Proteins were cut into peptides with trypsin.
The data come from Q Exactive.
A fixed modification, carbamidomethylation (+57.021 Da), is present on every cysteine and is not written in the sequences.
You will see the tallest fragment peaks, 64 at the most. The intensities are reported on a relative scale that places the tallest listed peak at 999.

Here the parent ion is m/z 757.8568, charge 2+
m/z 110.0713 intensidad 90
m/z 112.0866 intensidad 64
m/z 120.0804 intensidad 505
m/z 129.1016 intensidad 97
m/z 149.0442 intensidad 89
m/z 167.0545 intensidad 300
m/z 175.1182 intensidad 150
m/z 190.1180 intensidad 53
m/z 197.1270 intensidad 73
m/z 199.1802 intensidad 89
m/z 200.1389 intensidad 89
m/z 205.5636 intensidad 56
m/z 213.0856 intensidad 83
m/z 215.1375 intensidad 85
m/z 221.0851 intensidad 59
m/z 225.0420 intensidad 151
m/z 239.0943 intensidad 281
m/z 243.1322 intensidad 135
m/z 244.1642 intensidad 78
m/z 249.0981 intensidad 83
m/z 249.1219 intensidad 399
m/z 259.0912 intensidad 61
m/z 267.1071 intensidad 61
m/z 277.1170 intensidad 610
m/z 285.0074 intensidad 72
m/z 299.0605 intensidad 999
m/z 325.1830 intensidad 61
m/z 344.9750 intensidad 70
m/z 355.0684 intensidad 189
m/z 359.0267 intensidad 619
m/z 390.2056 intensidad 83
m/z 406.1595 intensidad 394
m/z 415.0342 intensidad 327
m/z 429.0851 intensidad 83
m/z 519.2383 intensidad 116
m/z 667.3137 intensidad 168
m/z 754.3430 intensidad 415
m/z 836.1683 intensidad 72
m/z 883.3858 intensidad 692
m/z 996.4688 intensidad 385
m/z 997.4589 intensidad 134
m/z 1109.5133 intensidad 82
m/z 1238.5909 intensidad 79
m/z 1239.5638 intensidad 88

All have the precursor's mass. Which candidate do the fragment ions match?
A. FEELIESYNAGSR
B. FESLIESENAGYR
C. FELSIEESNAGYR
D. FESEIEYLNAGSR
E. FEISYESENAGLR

The peptide is FEELIESYNAGSR (A). Count the b and y ions that match: 10 for A, 3 for B, 5 for C, 4 for D and 4 for E.

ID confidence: 99%
Annotated peaks: Imm-R-NH3 112.09 | Imm-F 120.08 | y1 175.12 | internal EL-CO 215.14 | internal EL 243.13 | a2 249.12 | internal EE 259.09 | b2 277.12 | y4 390.21 | b3 406.16 | b4 519.24 | y6 667.31 | y7 754.34 | y8 883.39 | y9 996.47 | y11 1238.59